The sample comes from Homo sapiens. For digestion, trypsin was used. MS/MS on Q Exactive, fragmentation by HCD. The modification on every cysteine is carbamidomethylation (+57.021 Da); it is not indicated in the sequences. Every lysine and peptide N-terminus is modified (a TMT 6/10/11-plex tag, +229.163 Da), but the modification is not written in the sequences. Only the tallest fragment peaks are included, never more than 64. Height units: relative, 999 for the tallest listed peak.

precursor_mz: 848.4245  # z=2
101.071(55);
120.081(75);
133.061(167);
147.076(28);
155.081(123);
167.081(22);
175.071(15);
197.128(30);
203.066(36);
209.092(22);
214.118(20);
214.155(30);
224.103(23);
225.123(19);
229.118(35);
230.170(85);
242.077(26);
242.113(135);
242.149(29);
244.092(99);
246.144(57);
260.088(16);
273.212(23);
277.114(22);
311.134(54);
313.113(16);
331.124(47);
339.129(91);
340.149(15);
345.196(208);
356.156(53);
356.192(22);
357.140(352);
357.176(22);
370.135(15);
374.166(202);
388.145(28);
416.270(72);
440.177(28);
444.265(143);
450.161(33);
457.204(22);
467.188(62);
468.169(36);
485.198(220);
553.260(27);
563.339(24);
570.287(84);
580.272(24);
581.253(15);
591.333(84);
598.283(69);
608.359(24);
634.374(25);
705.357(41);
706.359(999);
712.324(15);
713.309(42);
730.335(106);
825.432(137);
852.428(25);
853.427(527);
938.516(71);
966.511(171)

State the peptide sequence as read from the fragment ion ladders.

Precursor (2+) at m/z 848.4245: neutral mass 1694.834 Da.

y series, read from the C-terminus, beginning at water plus a proton (19.018):
y1 133.061: +114.043 = N
y2 246.144: +113.083 = L/I
y? 730.335: +484.191 = residues not identified by this step
Intact peptide (MH+) less the final y ion: 965.51 = residues not identified by this step

b ions: N-terminus first, starting mass one proton (1.007):
b1 345.196: +344.189 = D with the terminal +229.16
b2 444.265: +99.069 = V
b3 591.333: +147.068 = F
b4 706.359: +115.026 = D
b5 853.427: +147.068 = F
b6 966.511: +113.084 = L/I

These singly charged ions give only part of the sequence: DVFDFL[484.191 Da]LN. Each L may be isoleucine.

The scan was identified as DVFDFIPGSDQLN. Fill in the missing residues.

484.191: PGSDQ, 484.192 by calculation
Peptide mass: 1694.835 Da (calculated).

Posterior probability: 0.99
Peak annotations: imm. Q (101.071); imm. F (120.081); y1 (133.061); internal PG (155.081); internal SD-CO (175.071); internal SD (203.066); internal QL-CO (214.155); internal PGS-H2O (224.103); y2-NH3 (229.118); tag ion (230.170); internal GSD-H2O (242.077); internal PGS (242.113); internal QL (242.149); internal DQ (244.092); y2 (246.144); internal GSD (260.088); internal SDQ-H2O (313.113); internal SDQ (331.124); b1 (345.196); y3-H2O (356.192); internal PGSD (357.140); y3-NH3 (357.176); internal GSDQ (388.145); a2 (416.270); b2 (444.265); internal PGSDQ (485.198); a3 (563.339); b3 (591.333); internal PGSDQL (598.283); b4 (706.359); y7-H2O (712.324); y7-NH3 (713.309); y7 (730.335); a5 (825.432); b5 (853.427); a6 (938.516); b6 (966.511)